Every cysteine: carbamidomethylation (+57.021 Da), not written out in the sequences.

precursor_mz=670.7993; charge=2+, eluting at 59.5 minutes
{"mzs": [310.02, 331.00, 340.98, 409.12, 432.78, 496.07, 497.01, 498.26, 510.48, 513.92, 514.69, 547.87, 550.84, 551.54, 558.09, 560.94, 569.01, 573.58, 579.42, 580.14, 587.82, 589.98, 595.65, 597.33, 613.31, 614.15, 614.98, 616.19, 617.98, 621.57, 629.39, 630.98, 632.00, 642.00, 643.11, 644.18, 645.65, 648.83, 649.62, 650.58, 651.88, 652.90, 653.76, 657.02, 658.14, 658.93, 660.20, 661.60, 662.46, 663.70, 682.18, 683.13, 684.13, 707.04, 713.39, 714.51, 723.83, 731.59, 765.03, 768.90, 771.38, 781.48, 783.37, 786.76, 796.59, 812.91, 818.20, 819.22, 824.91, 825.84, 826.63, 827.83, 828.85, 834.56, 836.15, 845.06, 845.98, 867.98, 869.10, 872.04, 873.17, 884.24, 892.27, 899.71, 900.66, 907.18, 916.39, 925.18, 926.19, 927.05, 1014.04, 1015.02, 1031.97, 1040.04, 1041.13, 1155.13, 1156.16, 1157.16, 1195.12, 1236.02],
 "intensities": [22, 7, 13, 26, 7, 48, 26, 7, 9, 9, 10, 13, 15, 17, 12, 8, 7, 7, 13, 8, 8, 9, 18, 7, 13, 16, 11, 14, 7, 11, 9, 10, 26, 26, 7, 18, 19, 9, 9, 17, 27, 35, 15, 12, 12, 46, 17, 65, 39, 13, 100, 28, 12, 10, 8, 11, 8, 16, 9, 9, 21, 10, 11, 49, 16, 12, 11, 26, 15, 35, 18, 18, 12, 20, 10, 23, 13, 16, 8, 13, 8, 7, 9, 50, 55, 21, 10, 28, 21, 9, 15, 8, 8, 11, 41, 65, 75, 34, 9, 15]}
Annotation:
y2 +YK	310.02
y3 +V	409.12
y4 +S	496.07
y5 +W	682.18
y7 +GW	925.18
y9 +DD	1155.13
b6	658.93
b7 +W	845.06
y9-H2O++	569.01
b6-NH3	642.00
precursor-H2O++	661.60
b6-NH3 isotope	643.11
y5 isotope	683.13
b7 isotope	845.98
y7 isotope	926.19
What it could be:
1. NADDGWWSVYK - very strong, 99%
Modified residues: none
Calculated monoisotopic mass: 1339.5833 Da
Residues the ladder does not order: N1-A2, G5-W6, Y10-K11

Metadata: The peptides result from digestion with trypsin. Fragmentation | CID. Fragment tolerance: 0.5 m/z.